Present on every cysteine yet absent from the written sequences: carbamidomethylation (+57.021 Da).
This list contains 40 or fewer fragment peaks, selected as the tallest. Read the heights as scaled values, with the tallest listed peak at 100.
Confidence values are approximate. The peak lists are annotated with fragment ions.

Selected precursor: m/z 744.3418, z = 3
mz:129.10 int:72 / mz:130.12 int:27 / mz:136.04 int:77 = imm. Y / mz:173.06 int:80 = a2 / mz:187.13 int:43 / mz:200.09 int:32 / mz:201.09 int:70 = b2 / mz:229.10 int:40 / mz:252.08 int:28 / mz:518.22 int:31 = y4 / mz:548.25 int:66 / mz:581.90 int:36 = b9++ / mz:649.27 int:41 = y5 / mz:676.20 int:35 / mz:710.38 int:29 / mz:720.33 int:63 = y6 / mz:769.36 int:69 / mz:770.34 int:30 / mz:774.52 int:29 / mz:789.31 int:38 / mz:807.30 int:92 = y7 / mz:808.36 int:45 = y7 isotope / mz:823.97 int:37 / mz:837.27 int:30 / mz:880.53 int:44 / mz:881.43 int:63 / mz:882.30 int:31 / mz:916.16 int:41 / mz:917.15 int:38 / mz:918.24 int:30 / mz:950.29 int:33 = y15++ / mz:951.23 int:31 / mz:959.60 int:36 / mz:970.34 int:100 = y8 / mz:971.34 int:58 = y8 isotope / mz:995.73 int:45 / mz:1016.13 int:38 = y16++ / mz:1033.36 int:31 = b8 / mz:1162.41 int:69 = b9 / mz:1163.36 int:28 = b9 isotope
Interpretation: VTMRDEWDEVYSAMETLR [confident, 99%]
PTMs: none; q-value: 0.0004

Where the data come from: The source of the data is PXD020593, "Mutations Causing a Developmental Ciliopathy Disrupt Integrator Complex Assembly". Species listed for the study: Drosophila melanogaster and Homo sapiens. The study identifies INTS13 germline variants in families with an oral-facial-digital ciliopathy and tests how they affect Integrator complex assembly. These runs are affinity pull-downs from nuclear extracts of S2 cells expressing tagged wild-type INTS13, the two patient-derived INTS13 variants, or INTS15, compared with control pull-downs, to identify co-purifying Integrator subunits. Recorded for this sample: strain: S2. Proteins were digested with trypsin. Instrument | Orbitrap Fusion. MS2 resolution: low (0.5 m/z tolerance).